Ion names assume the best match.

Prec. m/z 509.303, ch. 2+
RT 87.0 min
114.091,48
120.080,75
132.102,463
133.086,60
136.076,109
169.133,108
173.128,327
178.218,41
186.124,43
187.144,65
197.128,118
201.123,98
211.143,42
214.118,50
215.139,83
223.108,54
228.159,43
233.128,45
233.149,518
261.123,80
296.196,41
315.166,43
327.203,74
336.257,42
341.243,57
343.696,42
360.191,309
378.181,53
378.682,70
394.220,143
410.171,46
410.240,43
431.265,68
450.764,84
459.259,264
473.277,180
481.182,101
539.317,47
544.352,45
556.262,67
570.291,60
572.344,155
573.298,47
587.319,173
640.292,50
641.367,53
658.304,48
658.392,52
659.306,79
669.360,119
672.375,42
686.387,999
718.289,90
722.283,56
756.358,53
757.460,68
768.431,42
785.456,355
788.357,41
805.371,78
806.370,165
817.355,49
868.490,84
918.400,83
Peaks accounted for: y1 +L at 132.10 | y2 +T at 233.15 | b2 +VP at 197.13 | b3 +Y at 360.19 | b4 +V at 459.26 | b5 +I at 572.34 | b6 +N at 686.39 | b7 +V at 785.46 | y1-18 at 114.09 | y2-18 at 215.14 | b6-17 at 669.36 | b7-17 at 768.43 | b8-18 at 868.49 | a2 at 169.13 | a4 at 431.27 | a5 at 544.35 | a6 at 658.39 | a7 at 757.46 | internal VT-28 at 173.13 | internal NV-28 at 186.12 | internal VT at 201.12 | internal NV at 214.12 | internal PY-28 at 233.13 | internal PY at 261.12 | internal NVT at 315.17 | internal VIN at 327.20 | internal PYVI at 473.28 | internal PYVIN at 587.32 | Y immonium at 136.08
Proposed peptides:
1) VPYVINVTL: 98%
Modifications: none | Elemental formula: C49H80N10O13 | Share of listed intensity explained: 70% | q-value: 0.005

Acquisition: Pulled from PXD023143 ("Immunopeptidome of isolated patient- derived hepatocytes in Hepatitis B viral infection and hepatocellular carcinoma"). Species of origin: Homo sapiens. Conditions of this sample: extract: HLA-I bound peptides (immunoprecipitation). Digestion enzyme: none used. MS/MS on Orbitrap Fusion Lumos, fragmentation by HCD.